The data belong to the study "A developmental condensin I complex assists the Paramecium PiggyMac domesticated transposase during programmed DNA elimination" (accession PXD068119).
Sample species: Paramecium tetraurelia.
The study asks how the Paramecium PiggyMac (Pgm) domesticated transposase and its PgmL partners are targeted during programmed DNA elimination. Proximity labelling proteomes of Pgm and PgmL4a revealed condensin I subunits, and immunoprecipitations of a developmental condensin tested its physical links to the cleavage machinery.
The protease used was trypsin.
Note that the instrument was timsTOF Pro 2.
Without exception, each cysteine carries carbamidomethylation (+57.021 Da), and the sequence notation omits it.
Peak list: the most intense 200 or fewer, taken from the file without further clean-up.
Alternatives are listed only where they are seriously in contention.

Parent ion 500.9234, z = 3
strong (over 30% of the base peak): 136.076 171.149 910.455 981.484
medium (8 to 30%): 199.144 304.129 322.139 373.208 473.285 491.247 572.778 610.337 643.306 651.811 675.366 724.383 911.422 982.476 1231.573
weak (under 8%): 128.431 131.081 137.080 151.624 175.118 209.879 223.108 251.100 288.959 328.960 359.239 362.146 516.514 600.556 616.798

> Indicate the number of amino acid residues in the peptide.
14 residues.

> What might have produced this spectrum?
1. VVASYAGENHNLAR (confidence 99%)

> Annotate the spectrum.
175.118	y1
359.239	y3
473.285	y4
610.337	y5
724.383	y6
910.455	y8
981.484	y9
491.247	y9(2+)
572.778	y10(2+)
1231.573	y11
651.811	y12(2+)
199.144	b2
171.149	a2
223.108	int SY-CO
251.100	int SY
304.129	int ASY-H2O
322.139	int ASY
136.076	Y immonium
137.080	Y immonium iso1

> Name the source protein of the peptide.
Succinyl-CoA:3-ketoacid-coenzyme A transferase (GSPATT00034787001, A0C3E1), residues 87 to 100.

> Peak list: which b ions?
b2.

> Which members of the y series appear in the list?
y1, y3, y4, y5, y6, y8, y9, y10, y11 and y12.

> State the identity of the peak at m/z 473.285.
At m/z 473.285: y4, corresponding to the last 4 residues (NLAR), charge 1+.